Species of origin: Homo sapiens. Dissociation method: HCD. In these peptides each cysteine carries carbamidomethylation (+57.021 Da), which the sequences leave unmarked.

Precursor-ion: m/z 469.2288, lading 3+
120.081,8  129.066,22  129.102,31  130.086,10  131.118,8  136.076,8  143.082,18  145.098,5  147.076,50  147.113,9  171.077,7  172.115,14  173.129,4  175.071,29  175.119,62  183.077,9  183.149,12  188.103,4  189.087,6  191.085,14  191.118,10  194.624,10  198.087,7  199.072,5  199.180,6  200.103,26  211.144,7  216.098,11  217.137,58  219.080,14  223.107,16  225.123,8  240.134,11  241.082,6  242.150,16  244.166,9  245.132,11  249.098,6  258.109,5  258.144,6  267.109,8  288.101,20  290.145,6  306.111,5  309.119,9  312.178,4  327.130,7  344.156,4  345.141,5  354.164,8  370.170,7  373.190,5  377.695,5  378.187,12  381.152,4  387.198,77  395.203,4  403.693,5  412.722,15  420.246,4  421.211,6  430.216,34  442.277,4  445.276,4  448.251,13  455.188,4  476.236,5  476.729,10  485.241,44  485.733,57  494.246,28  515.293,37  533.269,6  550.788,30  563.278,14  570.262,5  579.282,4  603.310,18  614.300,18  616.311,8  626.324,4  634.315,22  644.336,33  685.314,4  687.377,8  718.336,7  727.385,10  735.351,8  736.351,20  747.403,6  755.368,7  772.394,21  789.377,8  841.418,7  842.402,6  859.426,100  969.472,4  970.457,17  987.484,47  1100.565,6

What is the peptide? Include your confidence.
SSMIQSQEKPDR
Estimated probability: 0.99

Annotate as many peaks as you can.
859.426 [y7] | 387.198 [y3] | 175.119 [y1] | 217.137 [internal MI-CO] | 485.733 [y8-NH3²⁺] | 147.076 [a2] | 987.484 [y8] | 485.241 [y8-H2O²⁺] | 515.293 [y4] | 430.216 [y7²⁺] | 644.336 [y5] | 550.788 [y9²⁺] | 175.071 [b2] | 494.246 [y8²⁺] | 772.394 [y6] | 288.101 [b3-H2O] | 970.457 [y8-NH3] | 242.150 [internal IQ] | 219.080 [internal SM] | 191.085 [internal SM-CO] | 378.187 [y6-NH3²⁺] | 240.134 [internal EK-H2O] | 216.098 [internal QS] | 245.132 [internal MI] | 616.311 [y10²⁺] | 370.170 [y3-NH3] | 841.418 [y7-H2O] | 327.130 [internal SQE-H2O] | 755.368 [y6-NH3] | 198.087 [internal QS-H2O] | 290.145 [y2] | 1100.565 [y9] | 842.402 [y7-NH3] | 421.211 [y7-H2O²⁺] | 258.144 [internal EK] | 345.141 [internal SQE] | 377.695 [y6-H2O²⁺] | 306.111 [b3] | 258.109 [internal QE] | 373.190 [internal MIQ] | 188.103 [internal QS-CO] | 969.472 [y8-H2O] | 344.156 [internal QSQ] | 626.324 [y5-H2O]